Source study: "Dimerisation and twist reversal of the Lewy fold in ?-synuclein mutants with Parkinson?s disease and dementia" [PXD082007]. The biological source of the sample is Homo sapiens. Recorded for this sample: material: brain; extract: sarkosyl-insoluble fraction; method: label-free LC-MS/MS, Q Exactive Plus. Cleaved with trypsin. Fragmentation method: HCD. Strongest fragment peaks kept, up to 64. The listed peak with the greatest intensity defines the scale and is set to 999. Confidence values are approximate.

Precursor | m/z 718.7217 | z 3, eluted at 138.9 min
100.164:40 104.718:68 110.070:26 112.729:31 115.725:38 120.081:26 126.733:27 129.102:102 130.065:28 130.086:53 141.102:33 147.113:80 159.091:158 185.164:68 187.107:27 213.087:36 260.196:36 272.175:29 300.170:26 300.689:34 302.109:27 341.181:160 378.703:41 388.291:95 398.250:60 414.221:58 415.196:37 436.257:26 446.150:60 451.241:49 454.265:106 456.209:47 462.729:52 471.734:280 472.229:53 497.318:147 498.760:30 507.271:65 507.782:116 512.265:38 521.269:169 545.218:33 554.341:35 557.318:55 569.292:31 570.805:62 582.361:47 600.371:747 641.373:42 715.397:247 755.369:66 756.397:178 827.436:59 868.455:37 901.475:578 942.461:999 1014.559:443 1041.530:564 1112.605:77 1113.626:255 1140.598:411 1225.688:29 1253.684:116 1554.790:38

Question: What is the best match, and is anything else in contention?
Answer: GRIAVGSDADVVIWDPDKLK
Reliability: 0.99
Close rivals: nothing close

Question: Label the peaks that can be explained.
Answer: y1 at 147.113, y2 at 260.196, y3 at 388.291, y5 at 600.371, y5^2 at 300.689, y6 at 715.397, y7 at 901.475, y7^2 at 451.241, y8 at 1014.559, y8^2 at 507.782, y9 at 1113.626, y9^2 at 557.318, b4 at 398.250, b5 at 497.318, b6 at 554.341, b7 at 641.373, b8 at 756.397, b8^2 at 378.703, b9 at 827.436, b9^2 at 414.221, b10 at 942.461, b10^2 at 471.734, b11 at 1041.530, b11^2 at 521.269, b12 at 1140.598, b12^2 at 570.805, b13 at 1253.684, b15 at 1554.790, y1-H2O at 129.102, y1-NH3 at 130.086, y5-H2O at 582.361, b10-H2O^2 at 462.729, b11-H2O^2 at 512.265, a12 at 1112.605, a13 at 1225.688, int(DP) at 213.087, int(IW-CO) at 272.175, int(IW) at 300.170, int(PDK) at 341.181, int(IWD) at 415.196, int(PDKL) at 454.265, int(DPDK) at 456.209, immonium W at 159.091

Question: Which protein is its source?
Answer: Dihydropyrimidinase-related protein 1 (CRMP1, Q14194), residues 399 to 418.

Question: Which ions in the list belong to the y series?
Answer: y1, y2, y3, y5, y6, y7, y8 and y9.

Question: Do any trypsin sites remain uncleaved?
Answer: Cleavage did not occur after R2 and K18; the total is 2.